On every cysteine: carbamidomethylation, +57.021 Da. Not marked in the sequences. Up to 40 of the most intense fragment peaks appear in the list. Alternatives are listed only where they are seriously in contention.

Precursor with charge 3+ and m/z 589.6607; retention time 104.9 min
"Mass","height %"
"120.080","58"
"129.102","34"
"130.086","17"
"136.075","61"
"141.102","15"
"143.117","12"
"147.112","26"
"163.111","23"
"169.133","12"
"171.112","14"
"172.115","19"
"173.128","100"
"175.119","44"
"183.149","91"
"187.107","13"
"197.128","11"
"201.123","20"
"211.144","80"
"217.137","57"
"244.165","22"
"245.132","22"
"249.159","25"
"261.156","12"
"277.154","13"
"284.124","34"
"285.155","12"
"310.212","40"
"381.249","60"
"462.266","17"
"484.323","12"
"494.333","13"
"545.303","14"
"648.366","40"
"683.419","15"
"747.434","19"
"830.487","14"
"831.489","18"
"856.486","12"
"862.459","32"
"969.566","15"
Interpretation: (+26.02)-AIVAIENPADVSVISSR
ID confidence: fairly high, 90%
Bond coverage: 9 of 16
Order not fixed by the main ion series: A1-I2, E6-A9, S12-V13, I14-S16
Labelled peaks: 175.119 -> y1 | 183.149 -> a2 | 211.144 -> b2 | 284.124 -> int PAD | 310.212 -> b3 | 381.249 -> b4 | 462.266 -> y4 | 494.333 -> b5 | 648.366 -> y6 | 747.434 -> y7 | 862.459 -> y8

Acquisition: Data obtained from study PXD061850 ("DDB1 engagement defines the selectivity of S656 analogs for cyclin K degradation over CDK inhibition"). Sample: Homo sapiens. Recorded for this sample: strain: OCI-AML5; material: cells. Protease used: trypsin. The measurements used Q Exactive HF as the mass spectrometer and HCD for fragmentation.